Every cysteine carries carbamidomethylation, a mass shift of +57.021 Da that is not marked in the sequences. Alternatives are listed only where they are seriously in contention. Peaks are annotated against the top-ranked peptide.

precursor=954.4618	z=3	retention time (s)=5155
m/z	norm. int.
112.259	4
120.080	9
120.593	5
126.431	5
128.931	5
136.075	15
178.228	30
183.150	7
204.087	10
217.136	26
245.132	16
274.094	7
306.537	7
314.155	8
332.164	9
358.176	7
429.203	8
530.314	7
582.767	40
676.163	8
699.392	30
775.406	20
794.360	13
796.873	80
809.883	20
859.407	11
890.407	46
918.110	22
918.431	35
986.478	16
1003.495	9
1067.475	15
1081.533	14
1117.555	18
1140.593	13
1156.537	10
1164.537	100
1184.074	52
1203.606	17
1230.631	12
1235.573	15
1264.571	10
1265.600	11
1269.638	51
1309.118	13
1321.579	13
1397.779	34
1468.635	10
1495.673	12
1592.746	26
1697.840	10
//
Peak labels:
794.360: y6
1067.475: y8 +LC
1164.537: y9 +P
582.767: y9(2+)
1235.573: y10 +A
1495.673: y12 +PY
1592.746: y13 +P
796.873: y13(2+)
1184.074: y21(2+)
1265.600: y22(2+) +Y
1309.118: y23(2+) +S
245.132: b2 +ML
332.164: b3 +S
1140.593: b11
1269.638: b12 +E
1697.840: b16
314.155: b3-H2O
217.136: a2
358.176: internal-PPY
136.075: Y immonium
Putative IDs:
1) MLSYPGAGHLIEPPYAPLCCVSWSR - 0.90
Chemical formula: C129H193N33O35S3
Mass error: +4.8 ppm
Matched intensity: 54%
Bonds covered: 10 of 24
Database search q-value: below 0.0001
Neutral mass: 2860.364 Da
Stretches of unproven order: M1-L2, P5-I11, P14-Y15, L18-C19, C20-R25

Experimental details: The protein sample was treated with trypsin for digestion. Acquisition details: instrument Orbitrap Fusion Lumos, fragmentation HCD.